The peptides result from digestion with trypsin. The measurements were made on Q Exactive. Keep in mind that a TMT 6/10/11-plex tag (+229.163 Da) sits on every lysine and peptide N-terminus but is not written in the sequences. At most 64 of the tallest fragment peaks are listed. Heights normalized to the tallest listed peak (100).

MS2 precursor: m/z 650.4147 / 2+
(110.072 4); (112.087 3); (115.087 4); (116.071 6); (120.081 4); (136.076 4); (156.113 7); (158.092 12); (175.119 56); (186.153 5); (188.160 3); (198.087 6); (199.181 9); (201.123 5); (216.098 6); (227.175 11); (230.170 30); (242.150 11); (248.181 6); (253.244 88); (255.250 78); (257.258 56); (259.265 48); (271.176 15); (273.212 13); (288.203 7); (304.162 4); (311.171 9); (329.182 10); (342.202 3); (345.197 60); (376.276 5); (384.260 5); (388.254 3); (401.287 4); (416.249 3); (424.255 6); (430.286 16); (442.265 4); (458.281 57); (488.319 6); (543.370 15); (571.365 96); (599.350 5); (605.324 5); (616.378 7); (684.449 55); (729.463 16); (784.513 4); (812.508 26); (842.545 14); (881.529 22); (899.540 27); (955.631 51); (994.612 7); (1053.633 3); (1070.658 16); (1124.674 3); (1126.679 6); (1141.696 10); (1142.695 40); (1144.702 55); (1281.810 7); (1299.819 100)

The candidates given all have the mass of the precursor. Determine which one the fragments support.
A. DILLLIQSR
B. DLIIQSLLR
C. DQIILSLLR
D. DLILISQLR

Answer: B

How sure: 0.99
Peak labels:
imm. R-17	112.087
y1-17	158.092
y1	175.119
QS-18 internal	198.087
LI-28 internal	199.181
SL internal	201.123
QS internal	216.098
LI internal	227.175
intact tag	230.170
IQ internal	242.150
y2-17	271.176
y2	288.203
IQS-18 internal	311.171
IQS internal	329.182
b1	345.197
y3-17	384.260
y3	401.287
a2	430.286
IIQS internal	442.265
b2	458.281
y4	488.319
a3	543.370
b3	571.365
y5-17	599.350
y5	616.378
b4	684.449
y6	729.463
a5	784.513
b5	812.508
y7	842.545
b6-18	881.529
b6	899.540
y8	955.631
b7-18	994.612
parent	1299.819